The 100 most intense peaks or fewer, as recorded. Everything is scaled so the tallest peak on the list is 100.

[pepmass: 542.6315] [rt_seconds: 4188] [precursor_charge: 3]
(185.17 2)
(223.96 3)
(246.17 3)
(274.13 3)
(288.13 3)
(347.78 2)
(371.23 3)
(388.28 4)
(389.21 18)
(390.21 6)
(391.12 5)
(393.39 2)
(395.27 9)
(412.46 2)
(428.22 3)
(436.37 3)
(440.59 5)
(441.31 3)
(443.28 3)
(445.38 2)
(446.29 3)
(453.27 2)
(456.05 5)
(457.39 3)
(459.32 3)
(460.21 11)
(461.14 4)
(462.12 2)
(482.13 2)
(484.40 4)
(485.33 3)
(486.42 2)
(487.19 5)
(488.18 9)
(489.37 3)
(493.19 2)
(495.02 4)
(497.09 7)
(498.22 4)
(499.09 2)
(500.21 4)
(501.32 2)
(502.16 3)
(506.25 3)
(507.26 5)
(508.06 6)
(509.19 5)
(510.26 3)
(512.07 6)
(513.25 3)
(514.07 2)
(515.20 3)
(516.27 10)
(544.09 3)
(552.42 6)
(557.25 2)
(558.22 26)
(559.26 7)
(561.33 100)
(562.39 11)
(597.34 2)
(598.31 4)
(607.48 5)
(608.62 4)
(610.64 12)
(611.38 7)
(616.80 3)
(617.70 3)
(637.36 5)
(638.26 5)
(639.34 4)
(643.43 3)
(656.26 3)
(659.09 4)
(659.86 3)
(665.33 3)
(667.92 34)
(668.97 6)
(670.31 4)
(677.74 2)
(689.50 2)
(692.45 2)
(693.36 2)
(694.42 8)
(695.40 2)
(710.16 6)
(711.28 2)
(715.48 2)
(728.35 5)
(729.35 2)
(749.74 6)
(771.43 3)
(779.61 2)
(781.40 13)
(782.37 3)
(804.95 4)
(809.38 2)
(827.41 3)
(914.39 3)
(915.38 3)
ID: QYNVGPSVSK[+8.0142]YPLR[+10.0083]
Conf.: 99%
Other contenders: nothing close
Mods: a heavy SILAC label on K10 and a heavy SILAC label on R14
Elemental formula: C61[13C]12H114N14[15N]6O21
Backbone bonds with an ion: 8 of 13
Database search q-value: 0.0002
Species: Homo sapiens
Marked peaks: 185.17 [y1], 389.21 [b3-NH3], 390.21 [b3-NH3 13C], 395.27 [y3], 488.18 [b4-NH3], 489.37 [b4-NH3 13C], 558.22 [y4], 559.26 [y4 13C], 561.33 [y10++], 610.64 [y11++], 667.92 [y12++], 694.42 [y5], 695.40 [y5 13C], 781.40 [y6], 782.37 [y6 13C]

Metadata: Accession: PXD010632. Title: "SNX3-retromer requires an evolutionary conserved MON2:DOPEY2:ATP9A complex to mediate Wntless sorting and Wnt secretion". Source organism: Homo sapiens. The sample: strain: RPE-1; material: cell lysate; extract: GFP nanotrap immunoprecipitation; silac channels: GFP (light), GFP-SNX3 (medium), GFP-SNX12 (heavy). enzyme=trypsin. The mass spectrometer used was LTQ Orbitrap Velos, with CID as the fragmentation method. Fragments were measured at unit resolution, so match them within 0.5 m/z.